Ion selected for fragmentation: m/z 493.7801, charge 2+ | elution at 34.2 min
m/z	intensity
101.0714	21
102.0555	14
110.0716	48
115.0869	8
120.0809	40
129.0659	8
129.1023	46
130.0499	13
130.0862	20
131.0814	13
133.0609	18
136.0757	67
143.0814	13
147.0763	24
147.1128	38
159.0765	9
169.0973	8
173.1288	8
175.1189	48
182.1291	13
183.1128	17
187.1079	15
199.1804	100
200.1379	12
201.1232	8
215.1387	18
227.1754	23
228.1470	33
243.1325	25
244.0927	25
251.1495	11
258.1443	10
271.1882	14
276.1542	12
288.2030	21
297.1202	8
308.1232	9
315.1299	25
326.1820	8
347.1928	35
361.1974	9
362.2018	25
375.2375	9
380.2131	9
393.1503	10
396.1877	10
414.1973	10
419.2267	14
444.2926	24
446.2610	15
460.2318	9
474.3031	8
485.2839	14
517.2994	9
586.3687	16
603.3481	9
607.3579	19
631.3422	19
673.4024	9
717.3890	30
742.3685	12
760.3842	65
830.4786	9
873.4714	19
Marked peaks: [(147.1128, "y_1"), (276.1542, "y_2"), (347.1928, "y_3"), (446.2610, "y_4"), (517.2994, "y_5"), (631.3422, "y_6"), (760.3842, "y_7"), (873.4714, "y_8"), (227.1754, "b_2"), (129.1023, "y_1-H2O"), (130.0862, "y_1-NH3"), (258.1443, "y_2-H2O"), (742.3685, "y_7-H2O"), (199.1804, "a_2"), (297.1202, "int. ENA-H2O"), (315.1299, "int. ENA"), (414.1973, "int. ENAV"), (102.0555, "Imm-E")]
Sequences that fit: {"LLENAVAEK": 0.99}
Molecular formula: C43H75N11O15 | Monoisotopic mass: 985.5444 Da | Precursor error: +1.3 ppm | Explained intensity: 37% | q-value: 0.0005 | From protein: Structural maintenance of chromosomes protein 5 (SMC5, Q7YU66) | Precursor neutral mass: 985.546 Da

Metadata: Sample: Drosophila melanogaster. Protease: trypsin. Mass spectrometer Q Exactive, fragmentation HCD.